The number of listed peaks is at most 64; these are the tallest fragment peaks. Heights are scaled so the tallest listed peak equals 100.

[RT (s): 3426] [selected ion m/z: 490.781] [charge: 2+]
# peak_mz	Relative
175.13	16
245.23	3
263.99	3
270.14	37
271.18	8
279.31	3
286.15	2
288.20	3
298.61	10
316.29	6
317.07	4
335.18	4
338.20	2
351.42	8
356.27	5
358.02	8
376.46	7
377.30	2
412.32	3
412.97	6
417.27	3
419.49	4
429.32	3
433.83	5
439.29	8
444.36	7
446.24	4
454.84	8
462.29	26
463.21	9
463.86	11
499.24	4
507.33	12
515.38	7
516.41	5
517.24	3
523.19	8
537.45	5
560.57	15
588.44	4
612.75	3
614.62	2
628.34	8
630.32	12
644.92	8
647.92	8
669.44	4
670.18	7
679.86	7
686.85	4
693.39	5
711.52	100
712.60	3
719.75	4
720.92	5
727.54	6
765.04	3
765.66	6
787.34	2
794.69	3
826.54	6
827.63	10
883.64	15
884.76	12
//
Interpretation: PGDPVNLLR
Confidence: 0.99
Next best: n/a
Mods: none
Molecular formula: C43H73N13O13
Calculated mass: 979.5451 Da
Protein: Ficolin-3 (FCN3, O75636)
Location: 77-85
Taxon: Homo sapiens
Neutral mass: 979.547 Da
Peptide ends: one end was not made by the enzyme
Order not shown by the fragments: P4-V5, N6-L7
Peak labels: 175.13 = y1; 288.20 = y2; 515.38 = y4; 711.52 = y6; 826.54 = y7; 883.64 = y8; 270.14 = b3; 693.39 = b7; 712.60 = y6 13C

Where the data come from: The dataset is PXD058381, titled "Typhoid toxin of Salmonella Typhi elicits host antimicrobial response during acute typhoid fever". The sample originates from Homo sapiens. Recorded for this sample: material: blood plasma, immunodepleted of 14 abundant proteins. Digested with trypsin. Spectra were acquired by CID fragmentation; the instrument was LTQ Orbitrap Elite. The fragment scans are low resolution (about ±0.5 m/z).